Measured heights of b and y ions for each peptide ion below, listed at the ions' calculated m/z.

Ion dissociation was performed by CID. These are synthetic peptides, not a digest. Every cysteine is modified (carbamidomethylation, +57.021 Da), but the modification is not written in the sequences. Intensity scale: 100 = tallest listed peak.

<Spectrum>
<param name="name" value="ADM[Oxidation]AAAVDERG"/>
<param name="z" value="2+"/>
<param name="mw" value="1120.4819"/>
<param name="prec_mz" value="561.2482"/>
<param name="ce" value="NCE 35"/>
<m_z>232.140 334.107 359.180 361.183 394.698 405.144 468.216 476.210 523.732 525.730 547.218 575.278 646.315 717.353 761.313 788.390 890.356 935.425</m_z>
<abundance>3 11 2 19 2 13 31 100 41 10 27 45 92 35 9 23 3 2</abundance>
<label>"y2" "b3" "y7^2" "y3" "y8^2" "b4" "y9^2" "y4" "b10^2" "y10^2" "b6" "y5" "y6" "y7" "b8" "y8" "b9" "y9"</label>
</Spectrum>

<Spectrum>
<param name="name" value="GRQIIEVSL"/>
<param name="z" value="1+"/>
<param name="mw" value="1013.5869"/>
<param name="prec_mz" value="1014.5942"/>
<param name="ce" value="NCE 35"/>
<m_z>342.188 455.272 560.329 568.357 697.399 796.468 883.500 957.573</m_z>
<abundance>4 6 1 12 100 22 25 3</abundance>
<label>"b3" "b4" "y5" "b5" "b6" "b7" "b8" "y8"</label>
</Spectrum>

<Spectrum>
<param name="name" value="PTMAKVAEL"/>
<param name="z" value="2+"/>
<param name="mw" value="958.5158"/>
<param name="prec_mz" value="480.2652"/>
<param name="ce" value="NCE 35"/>
<m_z>199.108 261.145 280.176 330.148 332.182 350.197 381.215 401.185 414.718 431.250 529.280 559.345 628.349 630.382 699.386 761.423 828.428 862.470</m_z>
<abundance>30 5 3 7 5 1 3 19 53 6 9 11 11 40 18 100 25 32</abundance>
<label>"b2" "y2" "y5^2" "b3" "y3" "b7^2" "y7^2" "b4" "b8^2" "y4" "b5" "y5" "b6" "y6" "b7" "y7" "b8" "y8"</label>
</Spectrum>

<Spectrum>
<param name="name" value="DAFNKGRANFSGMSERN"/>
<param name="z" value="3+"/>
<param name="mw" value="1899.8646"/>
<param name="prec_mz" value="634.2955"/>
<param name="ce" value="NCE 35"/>
<m_z>187.071 289.162 318.642 334.140 390.669 395.204 418.204 430.722 448.183 487.744 505.237 521.225 556.743 561.278 576.278 604.794 663.304 693.298 698.825 727.352 742.341 780.331 784.373 789.400 806.862 857.908 860.437 884.913 893.426 927.399 974.480 1041.442 1112.479</m_z>
<abundance>2 13 2 8 2 8 3 6 5 10 21 2 3 13 8 26 100 37 2 60 5 34 68 5 5 31 5 3 3 10 2 3 2</abundance>
<label>"b2" "y2" "y5^2" "b3" "y7^2" "b7^2" "y3" "b8^2" "b4" "b9^2" "y4" "y9^2" "y10^2" "b10^2" "b5" "b11^2" "y12^2" "y6" "b13^2" "y13^2" "b14^2" "y7" "y14^2" "b7" "b15^2" "y15^2" "b8" "b16^2" "y16^2" "y8" "b9" "y9" "y10"</label>
</Spectrum>

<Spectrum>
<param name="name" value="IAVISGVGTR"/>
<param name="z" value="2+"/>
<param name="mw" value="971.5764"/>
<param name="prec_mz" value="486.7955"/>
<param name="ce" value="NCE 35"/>
<m_z>175.119 185.128 276.167 284.197 333.188 394.735 397.281 430.253 432.257 541.334 576.310 640.403 689.394 697.424 788.462 798.472 859.500</m_z>
<abundance>4 28 10 37 24 27 27 3 9 5 100 16 73 6 59 2 7</abundance>
<label>"y1" "b2" "y2" "b3" "y3" "y8^2" "b4" "y9^2" "y4" "b6" "y6" "b7" "y7" "b8" "y8" "b9" "y9"</label>
</Spectrum>

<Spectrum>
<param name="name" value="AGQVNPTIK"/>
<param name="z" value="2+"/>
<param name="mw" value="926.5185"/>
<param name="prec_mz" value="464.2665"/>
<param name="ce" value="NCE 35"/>
<m_z>147.113 257.124 260.197 356.193 361.245 400.237 428.748 458.297 470.236 567.289 572.340 668.336 671.409 781.420 799.467 856.489</m_z>
<abundance>5 34 4 32 2 67 22 49 4 1 86 4 100 18 5 1</abundance>
<label>"y1" "b3" "y2" "b4" "y3" "y7^2" "y8^2" "y4" "b5" "b6" "y5" "b7" "y6" "b8" "y7" "y8"</label>
</Spectrum>

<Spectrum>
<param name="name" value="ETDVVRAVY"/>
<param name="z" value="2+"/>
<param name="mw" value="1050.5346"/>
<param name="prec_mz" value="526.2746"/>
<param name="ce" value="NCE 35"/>
<m_z>182.081 231.098 281.150 346.124 352.187 386.203 435.738 445.193 508.288 544.261 607.356 700.362 706.425 771.400 821.452 870.468</m_z>
<abundance>84 4 10 4 4 6 78 16 63 8 90 8 10 14 27 100</abundance>
<label>"y1" "b2" "y2" "b3" "y3" "b7^2" "b8^2" "b4" "y4" "b5" "y5" "b6" "y6" "b7" "y7" "b8"</label>
</Spectrum>

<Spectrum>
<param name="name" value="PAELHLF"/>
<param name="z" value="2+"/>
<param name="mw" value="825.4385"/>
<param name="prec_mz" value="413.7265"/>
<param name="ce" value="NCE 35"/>
<m_z>166.086 169.097 274.645 279.170 298.140 331.187 529.313 548.283 658.356 661.367 729.393</m_z>
<abundance>12 13 58 33 9 100 9 83 32 18 23</abundance>
<label>"y1" "b2" "b5^2" "y2" "b3" "b6^2" "y4" "b5" "y5" "b6" "y6"</label>
</Spectrum>

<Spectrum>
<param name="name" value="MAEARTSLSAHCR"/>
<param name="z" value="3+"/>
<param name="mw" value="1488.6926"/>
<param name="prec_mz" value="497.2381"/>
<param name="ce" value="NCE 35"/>
<m_z>175.119 203.085 236.608 272.126 315.642 332.127 335.150 372.185 374.176 403.165 415.701 430.718 466.224 472.209 474.234 543.246 544.275 559.266 578.282 579.793 630.278 644.315 658.298 660.313 679.833 743.362 747.345 860.429 947.461 1018.499</m_z>
<abundance>12 8 7 4 9 3 10 3 3 2 1 2 9 22 6 12 6 1 5 30 21 100 2 2 99 3 6 5 2 2</abundance>
<label>"y1" "b2" "y3^2" "y4^2" "y5^2" "b3" "y2" "y6^2" "b7^2" "b4" "y7^2" "b8^2" "y8^2" "y3" "b9^2" "y4" "y9^2" "b5" "b11^2" "y10^2" "y5" "y11^2" "b12^2" "b6" "y12^2" "y6" "b7" "b8" "b9" "b10"</label>
</Spectrum>

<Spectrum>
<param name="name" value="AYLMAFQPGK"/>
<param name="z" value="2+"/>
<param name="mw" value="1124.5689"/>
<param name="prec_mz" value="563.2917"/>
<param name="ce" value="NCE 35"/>
<m_z>204.134 235.108 301.187 348.192 389.699 429.246 446.241 479.232 527.773 550.269 576.314 647.351 697.338 778.392 825.396 891.476 922.449 979.471</m_z>
<abundance>5 36 96 51 1 26 49 24 6 46 65 79 38 100 96 63 2 7</abundance>
<label>"y2" "b2" "y3" "b3" "y7^2" "y4" "y8^2" "b4" "y9^2" "b5" "y5" "y6" "b6" "y7" "b7" "y8" "b8" "b9"</label>
</Spectrum>

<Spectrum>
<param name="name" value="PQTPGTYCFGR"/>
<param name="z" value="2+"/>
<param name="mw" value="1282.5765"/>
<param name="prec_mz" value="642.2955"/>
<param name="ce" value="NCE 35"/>
<m_z>226.119 327.166 379.209 479.216 529.740 539.240 593.769 702.303 803.350 860.372 957.425 1058.472</m_z>
<abundance>17 31 2 7 10 4 2 5 4 6 100 55</abundance>
<label>"b2" "b3" "y3" "y8^2" "y9^2" "y4" "y10^2" "y5" "y6" "y7" "y8" "y9"</label>
</Spectrum>

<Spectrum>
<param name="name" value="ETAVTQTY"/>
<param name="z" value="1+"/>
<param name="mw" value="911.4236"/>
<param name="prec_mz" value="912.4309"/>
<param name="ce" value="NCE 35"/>
<m_z>283.129 302.135 401.203 411.187 502.251 512.235 611.304 630.309 682.341 731.357</m_z>
<abundance>4 2 12 16 18 51 16 67 16 100</abundance>
<label>"y2" "b3" "b4" "y3" "b5" "y4" "y5" "b6" "y6" "b7"</label>
</Spectrum>

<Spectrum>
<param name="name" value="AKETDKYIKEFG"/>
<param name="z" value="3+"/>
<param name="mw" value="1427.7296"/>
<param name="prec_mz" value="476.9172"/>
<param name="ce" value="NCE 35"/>
<m_z>200.139 223.108 240.626 297.168 329.182 337.179 352.150 378.700 418.711 430.230 442.747 480.245 500.261 539.301 545.257 550.785 593.329 603.822 615.306 673.352 677.356 679.354 756.393 836.415 884.488 949.499 999.515</m_z>
<abundance>18 12 4 2 9 5 3 38 15 8 72 14 4 9 32 36 56 19 100 33 19 16 32 1 2 2 1</abundance>
<label>"b2" "y2" "y4^2" "y5^2" "b3" "b6^2" "y3" "y6^2" "b7^2" "b4" "y7^2" "y4" "y8^2" "b9^2" "b5" "y9^2" "y5" "b10^2" "y10^2" "b6" "b11^2" "y11^2" "y6" "b7" "y7" "b8" "y8"</label>
</Spectrum>